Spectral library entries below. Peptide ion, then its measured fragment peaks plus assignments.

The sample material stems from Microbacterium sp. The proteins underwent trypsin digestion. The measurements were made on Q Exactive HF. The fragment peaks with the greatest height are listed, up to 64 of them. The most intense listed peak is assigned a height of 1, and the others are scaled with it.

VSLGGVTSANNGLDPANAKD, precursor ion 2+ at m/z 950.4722
mz:187.1078; intensity:0.07; ion:b2
mz:201.1226; intensity:0.09; ion:int SL
mz:213.1009; intensity:0.10
mz:262.1397; intensity:0.10; ion:y2
mz:283.1391; intensity:0.07; ion:int PAN
mz:297.1570; intensity:0.07
mz:299.2086; intensity:0.06
mz:354.1772; intensity:0.07; ion:int PANA
mz:386.2367; intensity:0.07; ion:a5
mz:396.2227; intensity:0.21; ion:b5-H2O
mz:414.2366; intensity:0.10; ion:b5
mz:447.2179; intensity:0.09; ion:y4
mz:482.2729; intensity:0.12; ion:int PANAK
mz:615.3087; intensity:1.00; ion:y6
mz:730.3407; intensity:0.11; ion:y7
mz:1014.4848; intensity:0.07; ion:y10
mz:1128.5259; intensity:0.09; ion:y11
mz:1199.5476; intensity:0.09
mz:1266.6497; intensity:0.10
mz:1286.5945; intensity:0.23; ion:y13
mz:1387.6443; intensity:0.35; ion:y14
Posterior probability: 99%

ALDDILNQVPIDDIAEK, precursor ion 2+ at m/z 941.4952
mz:130.0863; intensity:0.03; ion:y1-NH3
mz:136.0761; intensity:0.01
mz:147.1129; intensity:0.07; ion:y1
mz:157.1336; intensity:0.15; ion:a2
mz:185.1285; intensity:0.20; ion:b2
mz:201.1236; intensity:0.04; ion:int LD-CO
mz:225.1960; intensity:0.03
mz:228.1353; intensity:0.03; ion:int LN
mz:229.1179; intensity:0.08; ion:int LD
mz:243.1094; intensity:0.04; ion:int NQ
mz:253.1911; intensity:0.05
mz:258.1452; intensity:0.03; ion:y2-H2O
mz:276.1563; intensity:0.03; ion:y2
mz:300.1552; intensity:0.12; ion:b3
mz:316.1505; intensity:0.04
mz:326.1717; intensity:0.05; ion:int PID
mz:342.1734; intensity:0.01
mz:344.1443; intensity:0.20; ion:int LDD
mz:347.1925; intensity:0.13; ion:y3
mz:350.1456; intensity:0.02
mz:356.1934; intensity:0.04; ion:int LNQ
mz:397.1711; intensity:0.04; ion:b4-H2O
mz:413.2410; intensity:0.02
mz:415.1821; intensity:0.41; ion:b4
mz:429.2340; intensity:0.03
mz:437.1798; intensity:0.03
mz:441.1975; intensity:0.18; ion:int PIDD
mz:455.2629; intensity:0.02; ion:int LNQV
mz:457.2286; intensity:0.07; ion:int LDDI
mz:460.2764; intensity:0.07; ion:y4
mz:482.2594; intensity:0.06
mz:483.2461; intensity:0.07
mz:500.2722; intensity:0.16; ion:y9^2
mz:510.2565; intensity:0.06; ion:b5-H2O
mz:526.2894; intensity:0.05
mz:528.2664; intensity:0.19; ion:b5
mz:540.2691; intensity:0.02
mz:554.2833; intensity:0.06; ion:int PIDDI
mz:575.3023; intensity:0.10; ion:y5
mz:597.3066; intensity:0.02
mz:613.3552; intensity:0.02; ion:a6
mz:625.3124; intensity:0.07
mz:641.3550; intensity:0.05; ion:b6
mz:690.3328; intensity:0.07; ion:y6
mz:737.3756; intensity:0.02; ion:b7-H2O
mz:738.3738; intensity:0.02; ion:b7-NH3
mz:754.3621; intensity:0.05
mz:755.3922; intensity:0.04; ion:b7
mz:770.3723; intensity:0.02
mz:853.4340; intensity:0.03
mz:866.4254; intensity:0.06; ion:b8-NH3
mz:869.4473; intensity:0.02
mz:882.4568; intensity:0.06; ion:y8-H2O
mz:900.4674; intensity:1.00; ion:y8
mz:965.4974; intensity:0.04; ion:b9-NH3
mz:982.5203; intensity:0.04; ion:b9
mz:999.5358; intensity:0.28; ion:y9
mz:1109.5840; intensity:0.01; ion:y10-H2O
mz:1110.5792; intensity:0.08
mz:1127.6025; intensity:0.07; ion:y10
mz:1224.6128; intensity:0.04; ion:y11-NH3
mz:1241.6378; intensity:0.26; ion:y11
mz:1337.7026; intensity:0.03; ion:y12-NH3
mz:1354.7200; intensity:0.23; ion:y12
Posterior probability: 99%

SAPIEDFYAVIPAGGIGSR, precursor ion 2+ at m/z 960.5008
mz:167.9139; intensity:0.03
mz:173.0920; intensity:0.03
mz:175.1193; intensity:0.04; ion:y1
mz:183.1496; intensity:0.33; ion:int PI-CO
mz:211.1440; intensity:0.18; ion:int PI
mz:226.1175; intensity:0.05; ion:int PAG
mz:238.1172; intensity:0.03; ion:b3-H2O
mz:244.1289; intensity:0.06
mz:256.1289; intensity:0.13; ion:b3
mz:340.1873; intensity:0.24; ion:int PIE
mz:345.1938; intensity:0.03
mz:351.2022; intensity:0.06; ion:b4-H2O
mz:371.1561; intensity:0.04
mz:455.2139; intensity:0.45; ion:int PIED
mz:501.2831; intensity:0.05
mz:519.2921; intensity:0.78
mz:574.2873; intensity:0.04
mz:595.2728; intensity:0.05; ion:b6-H2O
mz:602.2825; intensity:0.13; ion:int PIEDF
mz:714.3904; intensity:1.00; ion:y8
mz:715.3806; intensity:0.04
mz:742.3420; intensity:0.05; ion:b7-H2O
mz:765.3465; intensity:0.05; ion:int PIEDFY
mz:814.3770; intensity:0.05
mz:827.4778; intensity:0.47; ion:y9
mz:836.3856; intensity:0.06
mz:889.4455; intensity:0.04
mz:905.3973; intensity:0.04; ion:b8-H2O
mz:926.5400; intensity:0.36; ion:y10
mz:935.4601; intensity:0.04
mz:942.4583; intensity:0.05
mz:997.5782; intensity:0.50; ion:y11
mz:1160.6460; intensity:0.47; ion:y12
mz:1307.7180; intensity:0.19; ion:y13
mz:1422.7344; intensity:0.18; ion:y14
mz:1551.7689; intensity:0.15; ion:y15
Posterior probability: 99%

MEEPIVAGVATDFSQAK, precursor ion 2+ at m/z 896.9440
mz:129.1022; intensity:0.18; ion:y1-H2O
mz:136.0759; intensity:0.14
mz:157.1341; intensity:0.19
mz:172.0717; intensity:0.20
mz:175.1198; intensity:0.18
mz:183.1496; intensity:0.65; ion:int PI-CO
mz:185.1291; intensity:0.17
mz:211.1443; intensity:0.48; ion:int PI
mz:233.0964; intensity:0.17; ion:a2
mz:242.1518; intensity:0.31
mz:259.0930; intensity:0.12; ion:int EE
mz:261.0901; intensity:0.52; ion:b2
mz:275.2076; intensity:0.16
mz:310.2135; intensity:0.18; ion:int PIV
mz:390.1325; intensity:0.18; ion:b3
mz:634.3641; intensity:0.62
mz:796.3859; intensity:0.16; ion:y7
mz:867.4252; intensity:0.47; ion:y8
mz:887.4953; intensity:0.60
mz:966.4920; intensity:0.12; ion:y9
mz:1023.5042; intensity:0.90; ion:y10
mz:1094.5483; intensity:1.00; ion:y11
mz:1097.6338; intensity:0.55
mz:1193.6213; intensity:0.58; ion:y12
mz:1241.6852; intensity:0.46
mz:1403.7422; intensity:0.45; ion:y14
Posterior probability: 99%